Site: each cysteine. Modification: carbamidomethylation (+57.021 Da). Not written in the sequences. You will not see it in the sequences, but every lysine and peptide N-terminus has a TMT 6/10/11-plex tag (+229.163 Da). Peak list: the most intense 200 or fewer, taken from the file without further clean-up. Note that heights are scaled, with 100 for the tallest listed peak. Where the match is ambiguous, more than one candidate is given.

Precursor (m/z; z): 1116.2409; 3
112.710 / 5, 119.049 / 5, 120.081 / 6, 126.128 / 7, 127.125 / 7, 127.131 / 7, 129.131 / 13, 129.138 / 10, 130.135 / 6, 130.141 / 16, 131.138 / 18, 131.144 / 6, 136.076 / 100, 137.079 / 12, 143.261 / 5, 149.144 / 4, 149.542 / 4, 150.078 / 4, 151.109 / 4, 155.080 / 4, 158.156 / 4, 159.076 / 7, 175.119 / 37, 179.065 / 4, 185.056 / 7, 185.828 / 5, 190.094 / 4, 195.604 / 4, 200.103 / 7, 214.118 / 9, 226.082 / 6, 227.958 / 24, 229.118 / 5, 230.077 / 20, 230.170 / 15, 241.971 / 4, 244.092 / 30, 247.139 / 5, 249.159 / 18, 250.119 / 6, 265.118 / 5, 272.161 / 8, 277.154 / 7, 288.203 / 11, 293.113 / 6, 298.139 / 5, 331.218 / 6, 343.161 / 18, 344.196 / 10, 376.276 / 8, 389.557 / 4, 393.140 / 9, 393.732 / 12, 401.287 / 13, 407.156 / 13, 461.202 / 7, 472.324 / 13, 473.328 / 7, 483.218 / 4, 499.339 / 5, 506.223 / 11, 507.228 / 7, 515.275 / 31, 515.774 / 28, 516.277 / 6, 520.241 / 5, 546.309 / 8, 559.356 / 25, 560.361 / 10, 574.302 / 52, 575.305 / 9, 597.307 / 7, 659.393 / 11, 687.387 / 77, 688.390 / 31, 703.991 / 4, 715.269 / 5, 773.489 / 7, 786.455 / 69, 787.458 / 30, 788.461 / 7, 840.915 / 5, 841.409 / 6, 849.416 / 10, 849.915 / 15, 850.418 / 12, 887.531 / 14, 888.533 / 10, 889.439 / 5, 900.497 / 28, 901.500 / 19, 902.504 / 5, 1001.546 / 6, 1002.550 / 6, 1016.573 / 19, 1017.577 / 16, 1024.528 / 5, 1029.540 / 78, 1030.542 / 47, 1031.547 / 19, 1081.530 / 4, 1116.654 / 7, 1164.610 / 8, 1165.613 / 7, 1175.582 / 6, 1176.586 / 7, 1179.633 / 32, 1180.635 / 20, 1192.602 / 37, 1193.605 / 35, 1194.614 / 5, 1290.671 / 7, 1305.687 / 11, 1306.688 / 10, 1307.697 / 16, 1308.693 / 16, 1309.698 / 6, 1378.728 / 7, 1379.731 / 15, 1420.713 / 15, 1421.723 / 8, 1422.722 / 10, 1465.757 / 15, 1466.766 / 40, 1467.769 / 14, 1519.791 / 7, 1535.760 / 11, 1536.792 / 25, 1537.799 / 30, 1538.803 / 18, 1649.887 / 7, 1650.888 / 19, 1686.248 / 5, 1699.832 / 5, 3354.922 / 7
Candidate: TNEIVNEYIDNYIASAQYENTISALIR
How sure: confident
Precursor error: +2.3 ppm
Intensity explained: 77%
Cleavages seen: 23 of 26
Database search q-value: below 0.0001
Taxon: Drosophila melanogaster
Residues the ladder does not order: N2-E3, N11-Y12, T21-I22
Fragment matches: 175.119 [y1] | 288.203 [y2] | 401.287 [y3] | 472.324 [y4] | 559.356 [y5] | 773.489 [y7] | 887.531 [y8] | 1016.573 [y9] | 1179.633 [y10] | 1307.697 [y11] | 1378.728 [y12] | 1465.757 [y13] | 1536.792 [y14] | 1649.887 [y15] | 331.218 [b1] | 574.302 [b3] | 687.387 [b4] | 786.455 [b5] | 900.497 [b6] | 1029.540 [b7] | 1192.602 [b8] | 1305.687 [b9] | 1420.713 [b10] | 1290.671 [y11-17] | 1175.582 [b8-17] | 546.309 [a3] | 659.393 [a4] | 1001.546 [a7] | 1164.610 [a8] | 159.076 [internal AS] | 200.103 [internal AQ] | 214.118 [internal VN] | 226.082 [internal NE-18] | 229.118 [internal ID] | 230.077 [internal DN] | 244.092 [internal NE] | 249.159 [internal YI-28] | 265.118 [internal EY-28] | 272.161 [internal IAS] | 277.154 [internal YI] | 293.113 [internal EY] | 343.161 [internal VNE] | 393.140 [internal DNY] | 407.156 [internal NEY] | 506.223 [internal VNEY] | 520.241 [internal NEYI] | 136.076 [Imm-Y] | 230.170 [tag ion] | 126.128 [tag reporter] | 127.125 [tag reporter] | 127.131 [tag reporter] | 129.131 [tag reporter] | 129.138 [tag reporter] | 130.135 [tag reporter] | 130.141 [tag reporter] | 131.138 [tag reporter] | 131.144 [tag reporter] | 137.079 [Imm-Y M+1] | 473.328 [y4 M+1] | 507.228 [internal VNEY M+1] | 560.361 [y5 M+1] | 575.305 [b3 M+1] | 688.390 [b4 M+1] | 787.458 [b5 M+1] | 788.461 [b5 M+2] | 888.533 [y8 M+1] | 901.500 [b6 M+1] | 902.504 [b6 M+2] | 1002.550 [a7 M+1] | 1017.577 [y9 M+1] | 1030.542 [b7 M+1] | 1031.547 [b7 M+2] | 1165.613 [a8 M+1] | 1176.586 [b8-17 M+1] | 1180.635 [y10 M+1] | 1193.605 [b8 M+1] | 1194.614 [b8 M+2] | 1306.688 [b9 M+1] | 1308.693 [y11 M+1] | 1309.698 [y11 M+2] | 1421.723 [b10 M+1] | 1422.722 [b10 M+2] | 1537.799 [y14 M+1] | 1538.803 [y14 M+2]

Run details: Sample organism: Drosophila melanogaster. Recorded for this sample: material: embryos; time: 18-24 h after egg laying; extract: anti-HA immunoprecipitation; mixed conditions: BRWD3-HA IP and Oregon-R control IP, 3 replicates each. Cleaved with trypsin. Fragmentation by HCD; spectra measured on Orbitrap Fusion.